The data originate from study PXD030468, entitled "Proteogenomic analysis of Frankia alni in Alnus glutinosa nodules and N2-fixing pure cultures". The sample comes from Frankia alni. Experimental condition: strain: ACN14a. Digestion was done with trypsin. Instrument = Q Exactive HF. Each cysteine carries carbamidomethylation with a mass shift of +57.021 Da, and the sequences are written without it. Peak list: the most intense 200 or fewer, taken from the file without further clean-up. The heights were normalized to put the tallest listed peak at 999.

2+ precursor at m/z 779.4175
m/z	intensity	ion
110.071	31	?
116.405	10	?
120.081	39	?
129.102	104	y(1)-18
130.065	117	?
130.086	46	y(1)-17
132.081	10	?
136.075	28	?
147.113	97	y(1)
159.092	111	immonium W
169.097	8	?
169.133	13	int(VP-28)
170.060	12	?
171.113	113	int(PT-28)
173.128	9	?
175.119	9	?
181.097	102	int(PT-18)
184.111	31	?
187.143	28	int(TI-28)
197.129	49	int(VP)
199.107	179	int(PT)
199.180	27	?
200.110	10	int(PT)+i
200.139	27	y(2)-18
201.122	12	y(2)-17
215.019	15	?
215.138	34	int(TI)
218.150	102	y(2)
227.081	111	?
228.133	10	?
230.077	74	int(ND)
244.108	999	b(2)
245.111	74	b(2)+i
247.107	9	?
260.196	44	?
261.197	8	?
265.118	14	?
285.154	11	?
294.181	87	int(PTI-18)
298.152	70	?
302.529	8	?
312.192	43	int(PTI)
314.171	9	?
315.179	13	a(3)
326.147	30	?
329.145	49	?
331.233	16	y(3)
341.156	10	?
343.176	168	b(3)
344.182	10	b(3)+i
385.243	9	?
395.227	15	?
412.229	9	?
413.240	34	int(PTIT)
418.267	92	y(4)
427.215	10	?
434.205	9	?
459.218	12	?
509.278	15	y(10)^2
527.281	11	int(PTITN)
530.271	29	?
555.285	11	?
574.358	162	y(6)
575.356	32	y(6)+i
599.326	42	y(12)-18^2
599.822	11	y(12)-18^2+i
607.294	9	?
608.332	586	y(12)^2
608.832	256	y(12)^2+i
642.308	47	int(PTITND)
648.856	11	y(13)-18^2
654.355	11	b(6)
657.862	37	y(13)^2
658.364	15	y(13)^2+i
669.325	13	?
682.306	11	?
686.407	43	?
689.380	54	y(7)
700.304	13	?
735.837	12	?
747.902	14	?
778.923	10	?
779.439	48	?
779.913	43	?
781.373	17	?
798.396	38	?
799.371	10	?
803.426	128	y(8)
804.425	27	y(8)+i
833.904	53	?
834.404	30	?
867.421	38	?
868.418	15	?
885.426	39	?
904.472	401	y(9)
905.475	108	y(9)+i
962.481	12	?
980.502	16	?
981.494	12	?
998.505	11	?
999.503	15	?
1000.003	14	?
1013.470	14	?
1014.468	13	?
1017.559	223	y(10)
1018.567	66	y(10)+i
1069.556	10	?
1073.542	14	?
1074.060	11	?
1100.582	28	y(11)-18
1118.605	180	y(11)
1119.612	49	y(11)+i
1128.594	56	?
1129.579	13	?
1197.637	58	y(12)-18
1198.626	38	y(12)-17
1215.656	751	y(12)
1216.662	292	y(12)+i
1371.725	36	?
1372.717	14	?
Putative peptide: WGVPTITNDGVSIAK
Assignment confidence: very high
Modified residues: none
Elemental formula: C70H112N18O22
Monoisotopic mass: 1556.8199 Da
Cleavages seen: 12 of 14
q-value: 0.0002
Neutral mass: 1556.820 Da
Residues whose order the peaks leave open: W1-G2, G10-V11